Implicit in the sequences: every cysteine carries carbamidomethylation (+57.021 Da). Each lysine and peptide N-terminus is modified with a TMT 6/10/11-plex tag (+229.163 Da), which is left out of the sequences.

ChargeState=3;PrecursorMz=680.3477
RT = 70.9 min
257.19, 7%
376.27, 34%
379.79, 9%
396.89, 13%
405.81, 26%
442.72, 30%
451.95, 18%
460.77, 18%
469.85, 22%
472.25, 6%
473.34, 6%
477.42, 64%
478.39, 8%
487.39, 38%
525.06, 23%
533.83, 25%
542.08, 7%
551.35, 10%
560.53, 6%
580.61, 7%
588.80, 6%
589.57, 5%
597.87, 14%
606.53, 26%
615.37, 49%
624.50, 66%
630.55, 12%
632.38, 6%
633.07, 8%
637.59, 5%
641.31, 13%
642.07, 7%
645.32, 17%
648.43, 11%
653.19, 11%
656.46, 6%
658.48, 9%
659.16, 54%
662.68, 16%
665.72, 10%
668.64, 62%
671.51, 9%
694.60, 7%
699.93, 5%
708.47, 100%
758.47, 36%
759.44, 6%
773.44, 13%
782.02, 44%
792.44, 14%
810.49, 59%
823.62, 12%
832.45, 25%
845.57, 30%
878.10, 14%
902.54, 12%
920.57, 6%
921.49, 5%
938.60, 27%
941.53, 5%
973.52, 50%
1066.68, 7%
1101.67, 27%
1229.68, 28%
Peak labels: y1 +K 376.27; y2 +T 477.42; y3 +M[Oxidation] 624.50; y4 +W 810.49; y4++ 405.81; y5 +Q 938.60; y5++ 469.85; y6 +Q 1066.68; y6++ 533.83; y8++ +GA 597.87; y9++ +S 641.31; b4 645.32; b5 +L 758.47; b5++ 379.79; b6 +S 845.57; b7 +G 902.54; b7++ 451.95; b8 +A 973.52; b8++ 487.39; b9 +Q 1101.67; b9++ 551.35; b10 +Q 1229.68; b10++ 615.37; b11++ +W 708.47; b12++ +M[Oxidation] 782.02; b13++ +T 832.45; y4-H2O 792.44; y5-H2O 920.57; y7-H2O++ 560.53; y8-H2O++ 588.80; y9-H2O++ 632.38; b7-H2O++ 442.72; b13-H2O++ 823.62; b5 isotope 759.44
Leading candidate: GDDQLSGAQQWM[Oxidation]TK
Certainty: 0.99
Also possible: nothing close
PTMs: oxidation on M12
Molecular formula: C81[13C]8H141N21[15N]2O29S
Precursor mass error: +0.9 ppm
Share of listed intensity explained: 70%
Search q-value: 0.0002
Protein: Proline-rich protein PRCC (PRCC, Q92733)
Order taken from the database: G1-Q4

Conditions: The sample is from Homo sapiens. Proteins were cut into peptides with trypsin. Acquisition: CID on Orbitrap Fusion Lumos. Fragment m/z values are accurate only to about 0.5.